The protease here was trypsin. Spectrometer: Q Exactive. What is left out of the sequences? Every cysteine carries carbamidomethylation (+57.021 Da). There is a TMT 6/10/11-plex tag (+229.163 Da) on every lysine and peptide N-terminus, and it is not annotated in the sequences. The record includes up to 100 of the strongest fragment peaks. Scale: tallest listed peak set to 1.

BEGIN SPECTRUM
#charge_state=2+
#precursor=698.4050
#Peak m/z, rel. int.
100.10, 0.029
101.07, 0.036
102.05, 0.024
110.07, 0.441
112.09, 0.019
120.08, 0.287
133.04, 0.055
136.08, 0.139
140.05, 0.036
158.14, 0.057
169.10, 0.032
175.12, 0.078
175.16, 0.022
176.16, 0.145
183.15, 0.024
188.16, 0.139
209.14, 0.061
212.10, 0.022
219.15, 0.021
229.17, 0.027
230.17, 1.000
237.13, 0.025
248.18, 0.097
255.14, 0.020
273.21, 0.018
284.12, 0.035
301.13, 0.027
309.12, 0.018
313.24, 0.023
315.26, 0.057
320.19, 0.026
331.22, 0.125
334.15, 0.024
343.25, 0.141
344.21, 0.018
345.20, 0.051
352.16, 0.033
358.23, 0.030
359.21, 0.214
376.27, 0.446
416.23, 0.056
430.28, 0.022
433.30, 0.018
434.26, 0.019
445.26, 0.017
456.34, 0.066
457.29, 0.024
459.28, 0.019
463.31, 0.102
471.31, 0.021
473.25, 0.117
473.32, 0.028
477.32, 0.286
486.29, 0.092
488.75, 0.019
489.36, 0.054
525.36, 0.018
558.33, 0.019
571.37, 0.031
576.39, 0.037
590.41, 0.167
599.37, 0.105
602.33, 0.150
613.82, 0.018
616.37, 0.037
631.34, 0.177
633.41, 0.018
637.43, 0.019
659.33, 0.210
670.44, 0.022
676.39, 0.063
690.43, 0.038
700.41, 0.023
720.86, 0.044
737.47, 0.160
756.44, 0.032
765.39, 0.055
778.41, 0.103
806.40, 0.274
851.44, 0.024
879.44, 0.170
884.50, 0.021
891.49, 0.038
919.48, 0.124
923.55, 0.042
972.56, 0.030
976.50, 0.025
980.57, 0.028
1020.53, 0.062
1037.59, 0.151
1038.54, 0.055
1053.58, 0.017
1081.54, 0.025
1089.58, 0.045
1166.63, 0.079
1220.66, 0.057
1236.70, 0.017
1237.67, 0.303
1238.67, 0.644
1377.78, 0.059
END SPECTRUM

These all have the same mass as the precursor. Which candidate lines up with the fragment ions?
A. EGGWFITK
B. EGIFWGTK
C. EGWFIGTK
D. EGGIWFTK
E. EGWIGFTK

A - EGGWFITK. Series b and y, matched ions: 14 for A, 10 for B, 8 for C, 10 for D and 8 for E.

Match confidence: 0.99
Identified fragments: 230.17 is intact tag, 376.27 is y1, 120.08 is F immonium, 477.32 is y2, 806.40 is b5, 359.21 is b1, 659.33 is b4, 631.34 is a4, 590.41 is y3, 737.47 is y4, 1037.59 is y7, 331.22 is a1, 919.48 is b6, 473.25 is b3, 778.41 is a5, 1020.53 is b7, 416.23 is b2, 923.55 is y5, 891.49 is a6, 980.57 is y6, 301.13 is GGW internal, 102.05 is E immonium, 445.26 is a3